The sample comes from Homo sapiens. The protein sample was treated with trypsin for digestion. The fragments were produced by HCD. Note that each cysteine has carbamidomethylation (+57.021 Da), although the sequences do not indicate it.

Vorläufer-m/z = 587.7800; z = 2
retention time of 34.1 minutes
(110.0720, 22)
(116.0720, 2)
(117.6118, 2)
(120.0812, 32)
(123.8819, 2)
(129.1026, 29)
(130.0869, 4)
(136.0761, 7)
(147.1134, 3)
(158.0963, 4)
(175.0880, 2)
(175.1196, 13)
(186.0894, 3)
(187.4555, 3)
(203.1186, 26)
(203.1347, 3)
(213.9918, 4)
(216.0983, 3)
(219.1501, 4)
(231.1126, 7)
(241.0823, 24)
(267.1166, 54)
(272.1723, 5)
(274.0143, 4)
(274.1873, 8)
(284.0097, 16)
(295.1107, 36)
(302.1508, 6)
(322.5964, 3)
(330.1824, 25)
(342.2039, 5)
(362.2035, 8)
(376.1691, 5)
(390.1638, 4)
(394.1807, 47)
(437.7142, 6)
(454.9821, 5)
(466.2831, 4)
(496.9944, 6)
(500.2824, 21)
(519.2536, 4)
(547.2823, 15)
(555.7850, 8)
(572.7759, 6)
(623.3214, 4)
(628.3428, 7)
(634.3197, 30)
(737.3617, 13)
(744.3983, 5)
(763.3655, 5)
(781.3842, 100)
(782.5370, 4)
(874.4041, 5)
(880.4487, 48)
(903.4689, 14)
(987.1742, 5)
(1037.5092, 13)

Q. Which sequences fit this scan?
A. M[+15.9949]FVFSGQSGAK 0.99

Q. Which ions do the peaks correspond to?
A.
y1	147.1134
y4	362.2035
y6	547.2823
y7	634.3197
y8	781.3842
y9	880.4487
b2	295.1107
b3	394.1807
y1-H2O	129.1026
y1-NH3	130.0869
y8-H2O	763.3655
b2-CH4SO	231.1126
b3-CH4SO	330.1824
b3-H2O	376.1691
a2	267.1166
prec-CH4SO²⁺	555.7850
int. GQ	186.0894
int. QS	216.0983
F immonium	120.0812

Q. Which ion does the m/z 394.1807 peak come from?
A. At m/z 394.1807 the ion is b3, which denotes the first 3 residues (MFV), charge 1+.

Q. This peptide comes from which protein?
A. Leucine-zipper-like transcriptional regulator 1 (LZTR1, Q8N653), residues 240 to 250.